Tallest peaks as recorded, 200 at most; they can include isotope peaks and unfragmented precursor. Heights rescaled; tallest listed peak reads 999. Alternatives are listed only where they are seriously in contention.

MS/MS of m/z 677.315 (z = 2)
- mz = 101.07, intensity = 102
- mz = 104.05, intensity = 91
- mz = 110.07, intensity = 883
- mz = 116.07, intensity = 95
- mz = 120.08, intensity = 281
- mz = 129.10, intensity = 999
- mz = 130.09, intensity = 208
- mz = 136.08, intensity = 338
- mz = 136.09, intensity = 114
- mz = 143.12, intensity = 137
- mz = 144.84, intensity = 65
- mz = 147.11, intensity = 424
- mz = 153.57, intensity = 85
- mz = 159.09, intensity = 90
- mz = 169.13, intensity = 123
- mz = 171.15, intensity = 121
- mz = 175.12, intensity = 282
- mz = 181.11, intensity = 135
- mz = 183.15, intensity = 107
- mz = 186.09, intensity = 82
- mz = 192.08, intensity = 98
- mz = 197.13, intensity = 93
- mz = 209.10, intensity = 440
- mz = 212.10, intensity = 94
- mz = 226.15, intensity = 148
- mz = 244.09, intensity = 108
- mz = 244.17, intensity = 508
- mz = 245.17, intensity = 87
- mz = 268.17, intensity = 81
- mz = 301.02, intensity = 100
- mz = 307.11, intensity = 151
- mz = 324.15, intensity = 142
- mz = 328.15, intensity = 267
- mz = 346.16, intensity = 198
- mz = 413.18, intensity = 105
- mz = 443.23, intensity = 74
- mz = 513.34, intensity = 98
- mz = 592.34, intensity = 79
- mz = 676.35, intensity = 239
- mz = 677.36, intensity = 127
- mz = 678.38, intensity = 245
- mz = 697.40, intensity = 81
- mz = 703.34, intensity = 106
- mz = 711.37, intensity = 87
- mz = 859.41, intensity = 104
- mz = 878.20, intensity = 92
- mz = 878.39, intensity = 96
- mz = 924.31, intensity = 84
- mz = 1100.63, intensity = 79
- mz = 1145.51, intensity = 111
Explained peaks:
- 147.11: y1+
- 244.17: y2+
- 209.10: b2+
- 346.16: b3+
- 129.10: y1-H2O+
- 130.09: y1-NH3+
- 226.15: y2-H2O+
- 328.15: b3-H2O+
- 181.11: a2+
- 324.15: int. HW
- 104.05: imm. M
- 110.07: imm. H
- 120.08: imm. F
- 159.09: imm. W
- 245.17: y2+ M+1
Rank 1: AHHWEFGNMPK, 0.90
PTMs: none | Calculated mass: 1352.6084 Da | Explained intensity: 54% | Bond coverage: 4 of 10 | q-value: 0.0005 | Protein: Putative Cytochrome c (NITMOv2_1146, A0A0K2GAE6) | Protein positions: 94-104 | Observed mass: 1352.615 Da | Residues whose order the peaks leave open: A1-H2, W4-M9

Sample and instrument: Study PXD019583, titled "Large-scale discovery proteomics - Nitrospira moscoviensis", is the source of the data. Origin (species): Nitrospira moscoviensis. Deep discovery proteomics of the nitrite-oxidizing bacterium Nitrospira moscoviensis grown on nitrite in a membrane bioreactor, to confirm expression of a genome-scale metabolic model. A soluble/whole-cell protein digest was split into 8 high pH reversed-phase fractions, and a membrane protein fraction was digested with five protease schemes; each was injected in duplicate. Conditions of this sample: strain: M-1; genome: NZ_CP011801.1; material: cells; medium: NOB mineral salts medium with nitrite; setting: membrane bioreactor, steady state; extract: membrane protein fraction (DDM solubilised). Peptides were produced with trypsin as the protease. Recorded on Q Exactive.